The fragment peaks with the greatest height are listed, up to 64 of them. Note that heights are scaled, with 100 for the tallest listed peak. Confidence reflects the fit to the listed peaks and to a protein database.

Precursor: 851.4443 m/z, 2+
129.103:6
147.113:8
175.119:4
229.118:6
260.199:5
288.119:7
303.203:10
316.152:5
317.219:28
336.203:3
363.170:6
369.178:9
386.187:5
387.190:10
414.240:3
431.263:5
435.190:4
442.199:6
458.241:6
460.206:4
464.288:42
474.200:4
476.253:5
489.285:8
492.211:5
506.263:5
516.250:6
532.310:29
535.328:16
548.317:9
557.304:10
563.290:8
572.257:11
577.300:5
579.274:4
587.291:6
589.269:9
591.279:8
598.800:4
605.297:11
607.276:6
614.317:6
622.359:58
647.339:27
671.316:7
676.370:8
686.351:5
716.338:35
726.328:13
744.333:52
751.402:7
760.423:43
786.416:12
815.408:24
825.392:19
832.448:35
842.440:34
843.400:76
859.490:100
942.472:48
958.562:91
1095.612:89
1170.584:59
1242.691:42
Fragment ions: 859.490 y8, 958.562 y9, 1095.612 y10, 843.400 b8, 1170.584 b11, 744.333 b7, 942.472 b9, 760.423 y7, 1242.691 y11, 716.338 a7, 842.440 prec-H2O++, 532.310 y5, 647.339 y6, 815.408 a8, 825.392 b8-H2O, 726.328 b7-H2O, 303.203 y3, 548.317 y10++, 589.269 b6-H2O, 147.113 y1, 288.119 internal TGE, 229.118 internal LD, 129.103 y1-H2O, 442.199 b5-H2O, 607.276 b6, 431.263 y4, 460.206 b5, 435.190 internal GETF, 336.203 internal HVV, 414.240 y4-NH3
Peptide matches:
#1 ATGETFHVVLDTQGVK [near certain]
Modified residues: none; Chemical formula: C75H120N20O25; Mass error: +0.4 ppm; Bonds covered: 10 of 15; From protein: ferredoxin--NADP(+) reductase (PPAR00522_LOCUS18055, A0A7S0YNY5); Observed mass: 1700.874 Da

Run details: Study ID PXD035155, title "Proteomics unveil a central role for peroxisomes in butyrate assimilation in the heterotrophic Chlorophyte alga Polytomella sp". Sample: Polytomella sp. SAG 198.80. Recorded for this sample: strain: SAG 198.80; material: cells; medium: HAP medium with acetate (1 gC/L); time: exponential growth phase. Proteins were proteolysed with trypsin. Mass spectrometer: Q Exactive HF.